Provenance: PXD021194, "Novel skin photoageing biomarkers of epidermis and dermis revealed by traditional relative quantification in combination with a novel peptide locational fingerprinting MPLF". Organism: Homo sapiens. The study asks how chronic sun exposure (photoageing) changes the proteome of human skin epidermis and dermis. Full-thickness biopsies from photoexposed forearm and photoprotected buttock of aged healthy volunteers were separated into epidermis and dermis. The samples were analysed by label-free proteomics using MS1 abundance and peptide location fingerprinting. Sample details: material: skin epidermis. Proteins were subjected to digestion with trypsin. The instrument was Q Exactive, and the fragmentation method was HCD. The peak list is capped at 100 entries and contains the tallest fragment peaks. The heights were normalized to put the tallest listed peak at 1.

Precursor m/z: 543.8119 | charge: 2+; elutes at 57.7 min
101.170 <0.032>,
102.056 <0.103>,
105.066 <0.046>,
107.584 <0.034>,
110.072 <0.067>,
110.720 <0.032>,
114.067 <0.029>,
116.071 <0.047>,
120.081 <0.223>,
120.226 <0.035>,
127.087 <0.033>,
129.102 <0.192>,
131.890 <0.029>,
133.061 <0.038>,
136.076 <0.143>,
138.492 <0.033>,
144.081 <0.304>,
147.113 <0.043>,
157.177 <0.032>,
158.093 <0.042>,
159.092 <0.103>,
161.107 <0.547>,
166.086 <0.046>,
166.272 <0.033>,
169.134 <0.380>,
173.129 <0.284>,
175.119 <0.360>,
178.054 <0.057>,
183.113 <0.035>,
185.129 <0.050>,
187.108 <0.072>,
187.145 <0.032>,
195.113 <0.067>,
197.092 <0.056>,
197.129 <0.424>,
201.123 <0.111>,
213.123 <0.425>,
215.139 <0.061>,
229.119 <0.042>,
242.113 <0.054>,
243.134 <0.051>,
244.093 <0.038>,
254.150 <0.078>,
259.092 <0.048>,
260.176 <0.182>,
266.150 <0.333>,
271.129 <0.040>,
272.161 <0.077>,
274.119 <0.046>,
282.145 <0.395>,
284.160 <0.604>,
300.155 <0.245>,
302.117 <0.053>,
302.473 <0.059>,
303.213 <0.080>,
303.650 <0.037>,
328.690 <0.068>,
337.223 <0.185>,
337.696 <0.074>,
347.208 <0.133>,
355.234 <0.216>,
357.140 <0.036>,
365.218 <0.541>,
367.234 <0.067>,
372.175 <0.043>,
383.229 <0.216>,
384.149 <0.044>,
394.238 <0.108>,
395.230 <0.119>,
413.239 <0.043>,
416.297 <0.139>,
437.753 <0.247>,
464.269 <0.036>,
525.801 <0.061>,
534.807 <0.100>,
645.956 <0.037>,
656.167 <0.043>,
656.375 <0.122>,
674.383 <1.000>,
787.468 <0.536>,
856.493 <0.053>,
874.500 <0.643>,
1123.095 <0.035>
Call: [Formyl]-LASLEELKR
Confidence: fairly high, 85%
Elemental formula: C47H83N13O16
Mass error: +1.1 ppm
Backbone bonds with an ion: 6 of 8
Matched peaks: y1 = 175.119, y2 = 303.213, y3 = 416.297, y5 = 674.383, y5^2 = 337.696, y6 = 787.468, y6^2 = 394.238, y7 = 874.500, y7^2 = 437.753, b2 = 213.123, b3 = 300.155, b4 = 413.239, y1-NH3 = 158.093, y5-H2O = 656.375, y5-H2O^2 = 328.690, y7-H2O = 856.493, y8-H2O^2 = 464.269, b2-H2O = 195.113, b3-H2O = 282.145, b4-H2O = 395.230, a2 = 185.129, a3 = 272.161, precursor-H2O^2 = 534.807, internal-SL-CO = 173.129, internal-SL-H2O = 183.113, internal-SL = 201.123, internal-LE-CO = 215.139, internal-LE = 243.134, internal-EE = 259.092, internal-LEE = 372.175, imm(E) = 102.056